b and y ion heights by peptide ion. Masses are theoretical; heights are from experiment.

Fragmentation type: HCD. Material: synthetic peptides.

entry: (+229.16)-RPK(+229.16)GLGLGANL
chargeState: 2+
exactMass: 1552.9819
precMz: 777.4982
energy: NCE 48
masses: [132.102,246.145,386.271,483.324,505.847,534.358,590.900,619.411,654.929,711.951,840.582,897.603,1010.688,1067.709,1168.725,1180.793,1237.814]
heights: [80,110,999,370,100,270,110,210,20,30,20,20,20,40,60,20,40]
ion: ["y1+","y2+","b1+","b2+","b5++","b6++","b7++","b8++","b9++","b10++","b3+","b4+","b5+","b6+","y10+","b7+","b8+"]

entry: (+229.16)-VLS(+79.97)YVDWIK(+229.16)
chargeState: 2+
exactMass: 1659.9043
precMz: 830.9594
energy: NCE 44
masses: [329.239,376.276,442.323,489.360,675.439,790.466,889.534]
heights: [899,999,290,310,539,170,200]
ion: ["b1+","y1+","b2+","y2+","y3+","y4+","y5+"]

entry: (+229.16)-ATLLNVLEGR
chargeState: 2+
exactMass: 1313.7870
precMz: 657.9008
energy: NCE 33
masses: [175.119,232.140,301.207,361.183,402.255,474.267,515.339,573.336,628.423,687.378,742.466,800.462,841.534,913.547,954.619,1014.594,1083.661]
heights: [230,999,390,60,230,80,280,50,250,150,490,140,370,110,170,240,270]
ion: ["y1+","y2+","b1+","y3+","b2+","y4+","b3+","y5+","b4+","y6+","b5+","y7+","b6+","y8+","b7+","y9+","b8+"]

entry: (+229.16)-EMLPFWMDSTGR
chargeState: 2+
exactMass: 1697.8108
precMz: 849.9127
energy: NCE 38
masses: [175.119,232.140,333.188,359.213,420.220,490.253,535.247,603.337,666.288,700.390,847.459,852.367,999.435,1033.538,1096.488,1164.578,1209.572,1279.605,1340.613,1524.706]
heights: [210,30,80,699,989,999,90,729,70,80,340,80,40,100,539,20,100,90,170,30]
ion: ["y1+","y2+","y3+","b1+","y4+","b2+","y5+","b3+","y6+","b4+","b5+","y7+","y8+","b6+","y9+","b7+","y10+","b8+","y11+","b11+"]